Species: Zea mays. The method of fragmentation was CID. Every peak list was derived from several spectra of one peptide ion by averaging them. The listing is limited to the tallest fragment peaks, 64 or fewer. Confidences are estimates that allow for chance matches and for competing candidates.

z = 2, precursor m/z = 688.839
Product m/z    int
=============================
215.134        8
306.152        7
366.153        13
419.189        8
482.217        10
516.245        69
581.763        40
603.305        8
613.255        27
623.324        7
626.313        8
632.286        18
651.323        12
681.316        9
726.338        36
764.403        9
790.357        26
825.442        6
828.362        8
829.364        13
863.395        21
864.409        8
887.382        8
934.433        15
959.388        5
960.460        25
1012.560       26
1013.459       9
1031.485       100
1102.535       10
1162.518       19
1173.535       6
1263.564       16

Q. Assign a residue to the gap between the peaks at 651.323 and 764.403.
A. Difference 113.080, in line with leucine or isoleucine (L/I) (residue mass 113.084).

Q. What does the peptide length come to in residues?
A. Length: 12 residues.

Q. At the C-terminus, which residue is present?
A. Lysine [K].

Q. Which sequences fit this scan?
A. ITMPAHLMYDGK
Chance of being right: 99%

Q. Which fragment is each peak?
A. b2 (215.13) | PAH internal (306.15) | y4 (482.22) | y9²⁺ (516.25) | y10²⁺ (581.76) | y5 (613.26) | a6 (623.32) | y11²⁺ (632.29) | b6 (651.32) | y6 (726.34) | b7 (764.40) | y7 (863.40) | y7+i (864.41) | y8 (934.43) | y9-H2O (1013.46) | y9 (1031.49) | y10 (1162.52) | b10 (1173.54) | y11 (1263.56)